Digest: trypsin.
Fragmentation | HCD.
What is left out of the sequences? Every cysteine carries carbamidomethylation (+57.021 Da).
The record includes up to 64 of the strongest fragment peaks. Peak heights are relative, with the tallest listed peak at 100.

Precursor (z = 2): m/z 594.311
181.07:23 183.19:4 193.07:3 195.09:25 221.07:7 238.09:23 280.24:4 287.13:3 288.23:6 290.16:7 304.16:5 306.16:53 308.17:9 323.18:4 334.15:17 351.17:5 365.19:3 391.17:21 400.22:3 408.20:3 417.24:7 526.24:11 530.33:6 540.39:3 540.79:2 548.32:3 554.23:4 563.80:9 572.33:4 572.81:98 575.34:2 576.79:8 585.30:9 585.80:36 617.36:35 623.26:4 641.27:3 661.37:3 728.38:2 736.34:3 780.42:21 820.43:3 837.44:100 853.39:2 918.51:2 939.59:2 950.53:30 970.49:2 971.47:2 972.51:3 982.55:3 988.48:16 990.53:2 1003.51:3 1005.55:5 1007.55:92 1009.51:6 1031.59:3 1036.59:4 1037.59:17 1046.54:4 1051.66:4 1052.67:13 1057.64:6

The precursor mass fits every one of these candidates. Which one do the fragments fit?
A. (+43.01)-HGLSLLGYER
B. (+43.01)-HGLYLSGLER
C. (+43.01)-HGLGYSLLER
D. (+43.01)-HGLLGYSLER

C
b and y ions with a match: 7 for A, 8 for B, 12 for C and 8 for D.

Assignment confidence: 99%
What each peak is:
181.07  b1
238.09  b2
287.13  y2-NH3
304.16  y2
323.18  a3
351.17  b3
400.22  y3-NH3
408.20  b4
417.24  y3
530.33  y4
585.30  precursor-H2O 2+
585.80  precursor-NH3 2+
617.36  y5
780.42  y6
837.44  y7
950.53  y8
990.53  y9-NH3
1007.55  y9